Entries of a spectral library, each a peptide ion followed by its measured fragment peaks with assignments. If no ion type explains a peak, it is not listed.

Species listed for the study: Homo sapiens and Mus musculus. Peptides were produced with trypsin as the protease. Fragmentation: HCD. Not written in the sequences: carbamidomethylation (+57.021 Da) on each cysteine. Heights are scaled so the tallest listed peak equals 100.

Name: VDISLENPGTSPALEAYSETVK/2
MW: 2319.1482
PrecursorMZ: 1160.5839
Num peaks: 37
173.128 14 internal IS-CO
201.123 31 internal IS
215.102 12 b2
243.133 8 internal LE
244.093 9 internal EN
298.139 14 internal DIS-H2O
316.149 11 internal DIS
328.186 13 b3
330.166 17 internal SLE
347.228 9 y3
357.176 9 internal LEN
397.207 45 b4-H2O
411.223 23 internal PALE
415.217 28 b4
429.234 12 internal DISL
444.207 12 internal SLEN
510.292 11 b5-H2O
528.304 9 b5
563.304 23 y5
639.334 9 b6-H2O
657.344 14 b6
726.365 22 y6
753.376 11 b7-H2O
754.365 11 b7-NH3
771.387 14 b7
775.389 23 y15^2
797.402 25 y7
926.446 18 y8
1039.528 11 y9
1207.619 64 y11
1294.652 29 y12
1395.699 11 y13
1452.722 17 y14
1531.760 9 y15-H2O
1549.773 100 y15
1663.819 18 y16
1792.864 9 y17
Conf.: firm, 99%

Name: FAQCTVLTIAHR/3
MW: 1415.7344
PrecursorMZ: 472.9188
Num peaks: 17
101.071 14 imm(Q)
110.072 19 imm(H)
120.081 100 imm(F)
173.128 6 internal TV-CO
175.119 26 y1
191.118 22 a2
200.103 8 internal AQ
201.123 9 internal TV
219.112 10 b2
312.178 8 y2
347.171 6 b3
383.215 30 y3
496.299 19 y4
597.347 38 y5
710.430 26 y6
809.496 7 y7
910.548 6 y8
Conf.: firm, 99%